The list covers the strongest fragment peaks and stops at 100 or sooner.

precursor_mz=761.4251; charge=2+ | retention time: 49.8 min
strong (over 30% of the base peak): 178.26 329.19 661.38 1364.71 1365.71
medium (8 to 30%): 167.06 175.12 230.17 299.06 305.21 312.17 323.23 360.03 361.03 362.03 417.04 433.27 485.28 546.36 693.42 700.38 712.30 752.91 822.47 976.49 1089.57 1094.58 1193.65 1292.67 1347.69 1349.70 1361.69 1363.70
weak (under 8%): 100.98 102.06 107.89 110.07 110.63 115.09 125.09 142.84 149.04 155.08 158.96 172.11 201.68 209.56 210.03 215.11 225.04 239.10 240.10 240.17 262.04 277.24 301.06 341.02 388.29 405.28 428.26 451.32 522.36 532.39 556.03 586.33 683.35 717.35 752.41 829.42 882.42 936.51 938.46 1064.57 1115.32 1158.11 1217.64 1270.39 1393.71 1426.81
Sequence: [TMTpro]-QLFENTGVPGR (99%)
Chemical formula: C61[13C]7H109N17[15N]2O20 | Error: +5.6 ppm | Cleavages seen: 9 of 10 | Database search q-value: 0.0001 | Observed mass: 1520.836 Da | Residues the ladder does not order: P9-G10
Peak assignments:
mz,ion
175.12,y1
329.19,y3
428.26,y4
485.28,y5
586.33,y6
700.38,y7
829.42,y8
976.49,y9
1089.57,y10
433.27,b1
546.36,b2
693.42,b3
822.47,b4
936.51,b5
1094.58,b7
1193.65,b8
215.11,y2-NH3
312.17,y3-NH3
683.35,y7-NH3
405.28,a1
752.41,prec-H2O^2
752.91,prec-NH3^2
102.06,imm(E)
305.21,whole tag

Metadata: In terms of species, the sample is from Mus musculus. Heart tissue was minced, homogenized and lysed in 9 M urea, 50 mM Tris pH 8 with phosphatase and protease inhibitors. LC-MS/MS was run on an Orbitrap Fusion Lumos. Conditions of this sample: material: heart. Peptides were generated by digestion with trypsin. MS instrument: Orbitrap Fusion Lumos | fragmentation: HCD.